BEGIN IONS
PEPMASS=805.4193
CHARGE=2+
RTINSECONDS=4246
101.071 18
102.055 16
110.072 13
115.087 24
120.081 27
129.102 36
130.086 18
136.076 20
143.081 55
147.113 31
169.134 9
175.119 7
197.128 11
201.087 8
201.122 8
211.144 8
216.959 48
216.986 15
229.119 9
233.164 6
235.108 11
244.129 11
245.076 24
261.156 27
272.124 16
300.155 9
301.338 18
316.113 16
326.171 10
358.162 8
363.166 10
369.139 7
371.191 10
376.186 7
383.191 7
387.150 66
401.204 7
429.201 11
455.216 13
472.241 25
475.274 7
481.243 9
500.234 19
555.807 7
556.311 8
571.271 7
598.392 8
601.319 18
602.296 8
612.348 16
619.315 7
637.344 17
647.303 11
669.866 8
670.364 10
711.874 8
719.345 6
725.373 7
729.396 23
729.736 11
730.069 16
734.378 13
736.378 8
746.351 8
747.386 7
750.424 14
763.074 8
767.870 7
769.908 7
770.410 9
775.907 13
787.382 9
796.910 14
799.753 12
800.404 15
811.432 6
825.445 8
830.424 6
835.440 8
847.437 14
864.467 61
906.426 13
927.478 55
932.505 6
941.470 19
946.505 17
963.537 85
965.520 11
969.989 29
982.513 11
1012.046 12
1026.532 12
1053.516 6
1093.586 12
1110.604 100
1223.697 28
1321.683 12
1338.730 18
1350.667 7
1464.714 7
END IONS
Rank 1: AAEDLFVNIRGYNK
Match probability: 0.99
Modified residues: none
Calculated monoisotopic mass: 1608.8260 Da
Precursor mass error: -1.2 ppm
Share of listed intensity explained: 59%
Cleavages seen: 12 of 13
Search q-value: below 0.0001
Taxon: Mus musculus
Fragment annotation:
y9 1110.604
y8 963.537
b4 387.150
y7 864.467
b2 143.081
y1-18 129.102
y1 147.113
y10 1223.697
y2 261.156
F immonium 120.081
a5 472.241
a2 115.087
int(ED) 245.076
Y immonium 136.076
b5 500.234
y1-17 130.086
y8-17 946.505
y5 637.344
y10^2 612.348
E immonium 102.055
int(AED) 316.113
b3 272.124
y6 750.424
y7-17 847.437
prec-17^2 796.910
y12^2 734.378
y9-17 1093.586
y11-17 1321.683
int(AEDL) 429.201
b6 647.303
a3 244.129
y11^2 iso1 670.364
y4 481.243
y13^2 iso1 770.410
int(DL) 229.119
int(DL-28) 201.122
y9^2 iso1 556.311
int(EDL) 358.162
int(AE) 201.087
y11^2 669.866
y9^2 555.807
b4-18 369.139
int(DLF) 376.186
y13^2 769.908
y12-18^2 725.373

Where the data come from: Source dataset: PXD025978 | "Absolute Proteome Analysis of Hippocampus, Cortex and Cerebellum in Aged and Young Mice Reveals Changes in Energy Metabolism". The sample is from Mus musculus. Sample conditions: strain: C57BL/10J; extract: SDS lysate, MED FASP LysC and trypsin digest. Peptides were produced with trypsin as the protease. The instrument in this experiment was Q Exactive HF; ions were fragmented by HCD.